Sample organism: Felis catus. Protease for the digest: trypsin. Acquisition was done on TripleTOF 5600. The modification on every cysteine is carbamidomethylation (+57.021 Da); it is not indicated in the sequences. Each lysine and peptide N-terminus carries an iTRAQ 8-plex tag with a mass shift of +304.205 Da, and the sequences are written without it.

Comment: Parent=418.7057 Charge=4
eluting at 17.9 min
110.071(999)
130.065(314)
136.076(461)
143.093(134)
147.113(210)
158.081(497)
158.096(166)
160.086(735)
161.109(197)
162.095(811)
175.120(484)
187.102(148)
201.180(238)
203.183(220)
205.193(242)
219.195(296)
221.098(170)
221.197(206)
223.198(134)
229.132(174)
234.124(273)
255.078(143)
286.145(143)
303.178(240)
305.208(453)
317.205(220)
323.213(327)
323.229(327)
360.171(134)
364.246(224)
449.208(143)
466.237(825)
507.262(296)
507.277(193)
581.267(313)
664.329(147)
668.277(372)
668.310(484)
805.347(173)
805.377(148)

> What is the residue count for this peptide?
It has 12 residues.

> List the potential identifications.
NFSDVHSDYGAR, 99%

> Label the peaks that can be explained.
175.12  y1
303.18  y3
466.24  y4
581.27  y5
668.31  y6
805.35  y7
229.13  y2-NH3
449.21  y4-NH3
110.07  H immonium
136.08  Y immonium

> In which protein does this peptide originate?
Catalase (CAT, A0ABI7Z787), residues 531 to 542.

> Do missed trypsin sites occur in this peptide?
Count: 0.

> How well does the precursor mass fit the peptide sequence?
A theoretical m/z of 418.7062 puts the error at -1.1 ppm.

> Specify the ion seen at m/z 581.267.
m/z 581.267: y5, the last 5 residues (DYGAR), charge 1+.